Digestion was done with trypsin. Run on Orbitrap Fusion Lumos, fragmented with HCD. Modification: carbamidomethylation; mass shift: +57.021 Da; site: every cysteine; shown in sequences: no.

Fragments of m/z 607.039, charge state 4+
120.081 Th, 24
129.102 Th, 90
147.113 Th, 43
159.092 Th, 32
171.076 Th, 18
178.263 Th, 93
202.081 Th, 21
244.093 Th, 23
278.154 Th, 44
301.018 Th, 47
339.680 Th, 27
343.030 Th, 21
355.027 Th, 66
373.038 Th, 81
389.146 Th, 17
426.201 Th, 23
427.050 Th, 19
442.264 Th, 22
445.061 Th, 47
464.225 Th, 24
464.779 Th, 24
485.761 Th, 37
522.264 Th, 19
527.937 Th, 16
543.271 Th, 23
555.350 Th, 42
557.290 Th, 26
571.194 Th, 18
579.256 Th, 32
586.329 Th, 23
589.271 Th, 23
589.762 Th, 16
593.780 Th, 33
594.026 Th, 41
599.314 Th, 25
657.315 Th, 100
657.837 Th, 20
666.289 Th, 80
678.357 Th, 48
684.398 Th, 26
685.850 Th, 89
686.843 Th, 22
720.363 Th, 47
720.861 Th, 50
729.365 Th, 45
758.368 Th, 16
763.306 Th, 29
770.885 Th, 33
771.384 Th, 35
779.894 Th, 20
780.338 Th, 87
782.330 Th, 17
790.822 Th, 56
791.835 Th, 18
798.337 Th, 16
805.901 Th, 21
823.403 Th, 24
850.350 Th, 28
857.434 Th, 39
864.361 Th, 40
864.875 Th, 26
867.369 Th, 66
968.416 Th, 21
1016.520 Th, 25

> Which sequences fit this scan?
KIAELEEERSQGSTSNSDWMK 0.99

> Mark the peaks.
129.10 [y1-H2O], 147.11 [y1], 159.09 [immonium W], 202.08 [int(SN)], 278.15 [y2], 389.15 [int(SDW)], 442.26 [b4], 464.23 [y3], 555.35 [b5], 579.26 [y4], 666.29 [y5], 684.40 [b6], 685.85 [b12++], 720.36 [b13-H2O++], 720.86 [b13-NH3++], 729.37 [b13++], 763.31 [y6-NH3], 770.89 [b14-H2O++], 771.38 [b14-NH3++], 779.89 [b14++], 780.34 [y6], 798.34 [y14-NH3++], 823.40 [b15++], 850.35 [y7-NH3], 867.37 [y7], 968.42 [y8]

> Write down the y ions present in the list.
y1, y2, y3, y4, y5, y6, y7 and y8.

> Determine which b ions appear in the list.
b4, b5, b6, b12, b13, b14 and b15.

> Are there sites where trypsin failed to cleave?
Uncut after K1 and R9; total 2.

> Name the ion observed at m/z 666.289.
m/z 666.289 is labelled y5, which refers to the last 5 residues (SDWMK), charge 1+.